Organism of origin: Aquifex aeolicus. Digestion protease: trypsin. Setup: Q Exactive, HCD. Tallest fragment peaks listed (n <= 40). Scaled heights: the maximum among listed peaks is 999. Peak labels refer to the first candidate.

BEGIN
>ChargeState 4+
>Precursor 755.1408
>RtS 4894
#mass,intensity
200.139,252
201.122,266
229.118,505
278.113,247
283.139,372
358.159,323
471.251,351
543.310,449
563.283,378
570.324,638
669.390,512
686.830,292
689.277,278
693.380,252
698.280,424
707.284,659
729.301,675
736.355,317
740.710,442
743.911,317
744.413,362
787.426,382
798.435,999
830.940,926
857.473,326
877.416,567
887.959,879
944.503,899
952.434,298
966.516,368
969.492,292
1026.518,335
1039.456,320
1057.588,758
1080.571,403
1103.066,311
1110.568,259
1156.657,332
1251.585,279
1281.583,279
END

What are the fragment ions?
543.310 (y5+), 857.473 (y8+ +GEK), 944.503 (y9+ +S), 1057.588 (y10+ +I), 1156.657 (y11+ +V), 693.380 (y13++ +QT), 743.911 (y14++ +T), 787.426 (y15++ +S), 830.940 (y16++ +S), 887.959 (y17++ +N), 969.492 (y18++ +Y), 1026.518 (y19++ +N), 1110.568 (y21++ +PA), 740.710 (y21+++), 200.139 (b2+ +AK), 471.251 (b5+ +DVG), 570.324 (b6+ +V), 669.390 (b7+ +V), 798.435 (b8+ +E), 966.516 (b10+ +PA), 1080.571 (b11+ +N), 201.122 (internal TV), 229.118 (internal VE), 278.113 (internal NY), 283.139 (internal PAN), 744.413 (y14++ isotope)

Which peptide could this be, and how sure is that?
#1 AKDVGVVEPANYNSSTQTVISGEKPAVEK | 99%